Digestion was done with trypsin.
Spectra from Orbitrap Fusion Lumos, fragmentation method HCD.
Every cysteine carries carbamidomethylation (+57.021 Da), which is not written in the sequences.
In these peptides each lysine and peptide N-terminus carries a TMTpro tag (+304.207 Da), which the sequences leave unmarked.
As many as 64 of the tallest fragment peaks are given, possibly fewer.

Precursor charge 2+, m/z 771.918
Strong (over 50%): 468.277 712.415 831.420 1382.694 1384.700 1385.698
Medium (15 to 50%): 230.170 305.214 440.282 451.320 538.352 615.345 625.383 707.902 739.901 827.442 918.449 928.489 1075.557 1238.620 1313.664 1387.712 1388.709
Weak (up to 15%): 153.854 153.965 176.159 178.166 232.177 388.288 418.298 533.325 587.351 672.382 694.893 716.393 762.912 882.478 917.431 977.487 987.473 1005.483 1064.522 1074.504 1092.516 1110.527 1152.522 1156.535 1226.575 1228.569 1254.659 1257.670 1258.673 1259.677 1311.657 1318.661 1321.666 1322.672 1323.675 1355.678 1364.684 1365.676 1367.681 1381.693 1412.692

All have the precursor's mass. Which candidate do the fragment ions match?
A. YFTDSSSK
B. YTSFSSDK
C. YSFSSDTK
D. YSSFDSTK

Candidate A, YFTDSSSK. Ion types: b and y; matched: 14 for A, 5 for B, 4 for C and 4 for D.

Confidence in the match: confident, 99%
Matched peaks: y1 (451.320) | y2 (538.352) | y3 (625.383) | y4 (712.415) | y5 (827.442) | y6 (928.489) | y7 (1075.557) | b1 (468.277) | b2 (615.345) | b3 (716.393) | b4 (831.420) | b5 (918.449) | b6 (1005.483) | b7 (1092.516) | b6-H2O (987.473) | b7-H2O (1074.504) | a1 (440.282) | a2 (587.351) | a6 (977.487) | a7 (1064.522) | parent-H2O²⁺ (762.912) | tag ion (305.214)